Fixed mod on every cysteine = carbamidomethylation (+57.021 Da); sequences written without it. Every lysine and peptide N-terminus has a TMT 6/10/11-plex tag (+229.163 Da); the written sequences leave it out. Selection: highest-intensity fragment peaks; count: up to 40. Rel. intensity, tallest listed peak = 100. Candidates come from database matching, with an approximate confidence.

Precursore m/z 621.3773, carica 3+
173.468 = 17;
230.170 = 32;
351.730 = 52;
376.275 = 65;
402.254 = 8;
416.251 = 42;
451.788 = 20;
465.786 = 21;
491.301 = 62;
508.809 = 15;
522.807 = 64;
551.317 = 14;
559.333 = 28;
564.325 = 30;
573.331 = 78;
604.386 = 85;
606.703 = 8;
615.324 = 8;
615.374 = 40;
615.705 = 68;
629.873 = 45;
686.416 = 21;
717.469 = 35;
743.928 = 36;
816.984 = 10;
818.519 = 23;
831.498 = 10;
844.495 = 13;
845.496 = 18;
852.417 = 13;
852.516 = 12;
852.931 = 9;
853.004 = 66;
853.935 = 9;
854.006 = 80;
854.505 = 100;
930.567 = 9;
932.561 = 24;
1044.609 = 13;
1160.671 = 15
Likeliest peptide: KDEVNTLLDK, near certain, 99%
Modifications: only the fixed ones
Chemical formula: C74[13C]12H147N16[15N]3O25
Calculated mass: 1861.1129 Da
Precursor mass error: -1.5 ppm
Intensity explained: 66%
Bond coverage: 8 of 9
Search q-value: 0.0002
Protein match: Elongation factor 2 (CTHT_0033570, G0S5T7)
Protein's organism: Chaetomium thermophilum
Assigned peaks:
- 230.170: whole tag
- 351.730: b2++
- 376.275: y1+
- 416.251: b3++
- 465.786: b4++
- 491.301: y2+
- 522.807: b5++
- 564.325: b6-H2O++
- 573.331: b6++
- 604.386: y3+
- 615.374: precursor-H2O+++
- 615.705: precursor-NH3+++
- 629.873: b7++
- 686.416: b8++
- 717.469: y4+
- 743.928: b9++
- 818.519: y5+
- 831.498: b3+
- 930.567: b4+
- 932.561: y6+
- 1044.609: b5+
- 1160.671: y8+

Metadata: The biological material was derived from Thermochaetoides thermophila. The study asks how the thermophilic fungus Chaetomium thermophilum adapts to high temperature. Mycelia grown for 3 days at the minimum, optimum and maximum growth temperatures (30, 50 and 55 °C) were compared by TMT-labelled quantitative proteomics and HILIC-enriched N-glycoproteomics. The sample: strain: CGMCC 3.17990; material: mycelium; medium: CCM medium; time: 3 days growth; temperature: 30, 50 and 55 °C mixed in one TMT set; fraction: 3. Digestion was done with trypsin. Mass spectrometer: Q Exactive Plus. Fragmentation method: HCD.